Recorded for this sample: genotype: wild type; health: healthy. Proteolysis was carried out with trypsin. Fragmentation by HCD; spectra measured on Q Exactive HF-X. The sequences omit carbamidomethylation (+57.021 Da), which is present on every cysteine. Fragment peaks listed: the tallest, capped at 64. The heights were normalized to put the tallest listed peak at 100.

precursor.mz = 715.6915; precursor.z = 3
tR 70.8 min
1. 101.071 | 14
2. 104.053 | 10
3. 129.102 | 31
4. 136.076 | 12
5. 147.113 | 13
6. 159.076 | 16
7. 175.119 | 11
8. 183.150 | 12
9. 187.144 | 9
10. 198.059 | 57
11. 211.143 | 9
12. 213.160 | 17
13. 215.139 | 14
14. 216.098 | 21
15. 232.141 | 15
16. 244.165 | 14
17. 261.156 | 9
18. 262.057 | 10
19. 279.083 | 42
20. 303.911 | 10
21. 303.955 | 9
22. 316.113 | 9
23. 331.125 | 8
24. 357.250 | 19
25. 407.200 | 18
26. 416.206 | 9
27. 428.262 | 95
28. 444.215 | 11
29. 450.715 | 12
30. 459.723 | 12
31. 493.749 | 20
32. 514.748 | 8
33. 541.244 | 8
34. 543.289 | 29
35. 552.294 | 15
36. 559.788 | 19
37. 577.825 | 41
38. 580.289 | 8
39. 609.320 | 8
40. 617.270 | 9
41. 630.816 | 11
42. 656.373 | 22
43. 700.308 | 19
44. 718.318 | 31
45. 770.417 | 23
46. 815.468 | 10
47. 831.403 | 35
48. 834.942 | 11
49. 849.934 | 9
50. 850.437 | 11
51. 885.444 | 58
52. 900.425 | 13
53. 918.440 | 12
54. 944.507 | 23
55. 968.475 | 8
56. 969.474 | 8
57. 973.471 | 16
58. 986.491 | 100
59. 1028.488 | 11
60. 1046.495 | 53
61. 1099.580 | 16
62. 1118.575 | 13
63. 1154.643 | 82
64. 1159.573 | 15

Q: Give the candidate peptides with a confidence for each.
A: KACADATLSQITN[Deamidated]NIDPVGR, 0.95

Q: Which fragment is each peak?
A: 175.12 [y1+], 232.14 [y2+], 428.26 [y4+], 543.29 [y5+], 656.37 [y6+], 770.42 [y7+], 885.44 [y8+], 986.49 [y9+], 493.75 [y9++], 1099.58 [y10+], 973.47 [y18++], 617.27 [b6+], 718.32 [b7+], 831.40 [b8+], 416.21 [b8++], 918.44 [b9+], 459.72 [b9++], 1046.50 [b10+], 1159.57 [b11+], 580.29 [b11++], 630.82 [b12++], 968.48 [y9-H2O+], 700.31 [b7-H2O+], 407.20 [b8-H2O++], 900.43 [b9-H2O+], 450.72 [b9-H2O++], 1028.49 [b10-H2O+], 514.75 [b10-H2O++], 187.14 [internal-TL-CO], 215.14 [internal-TL], 216.10 [internal-SQ], 331.13 [internal-TN[Deamidated]N], 101.07 [Imm-Q], 969.47 [y9-H2O+ 13C]

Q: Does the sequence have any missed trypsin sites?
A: Total missed: 1 (after K1).

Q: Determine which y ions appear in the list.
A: y1, y2, y4, y5, y6, y7, y8, y9, y10 and y18.

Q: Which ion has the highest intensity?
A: m/z 986.491 is y9+: the last 9 residues (TNNIDPVGR), charge 1+.

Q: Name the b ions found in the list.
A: b6, b7, b8, b9, b10, b11 and b12.